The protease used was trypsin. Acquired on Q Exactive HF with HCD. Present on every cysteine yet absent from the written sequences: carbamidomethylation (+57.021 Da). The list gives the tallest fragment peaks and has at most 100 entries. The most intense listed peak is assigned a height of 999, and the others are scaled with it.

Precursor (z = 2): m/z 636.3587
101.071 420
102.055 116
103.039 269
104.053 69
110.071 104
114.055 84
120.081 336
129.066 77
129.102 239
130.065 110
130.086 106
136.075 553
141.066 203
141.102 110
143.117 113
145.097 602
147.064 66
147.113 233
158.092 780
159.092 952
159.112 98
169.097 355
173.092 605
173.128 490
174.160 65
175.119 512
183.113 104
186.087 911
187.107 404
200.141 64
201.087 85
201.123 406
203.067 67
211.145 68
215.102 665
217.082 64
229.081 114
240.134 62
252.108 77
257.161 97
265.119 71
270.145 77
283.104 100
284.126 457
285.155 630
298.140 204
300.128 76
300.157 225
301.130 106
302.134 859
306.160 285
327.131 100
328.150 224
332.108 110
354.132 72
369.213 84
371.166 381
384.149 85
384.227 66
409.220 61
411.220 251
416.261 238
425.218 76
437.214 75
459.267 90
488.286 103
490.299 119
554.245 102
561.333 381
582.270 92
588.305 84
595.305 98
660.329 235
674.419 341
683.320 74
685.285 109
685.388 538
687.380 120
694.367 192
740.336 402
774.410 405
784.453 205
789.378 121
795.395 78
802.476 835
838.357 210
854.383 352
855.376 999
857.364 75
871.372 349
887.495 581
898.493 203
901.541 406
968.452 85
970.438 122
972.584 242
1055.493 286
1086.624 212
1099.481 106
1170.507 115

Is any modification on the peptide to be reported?
No modifications to list.

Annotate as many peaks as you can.
101.071 [imm Q]; 158.092 [a2]; 175.119 [y1]; 186.087 [b2]; 283.104 [b3-NH3]; 285.155 [int NAV]; 300.128 [b3]; 371.166 [b4]; 490.299 [y4]; 561.333 [y5]; 674.419 [y6]; 802.476 [y7]; 901.541 [y8]; 972.584 [y9]; 1086.624 [y10]

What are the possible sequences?
* NANAVQLATTLR (almost certain)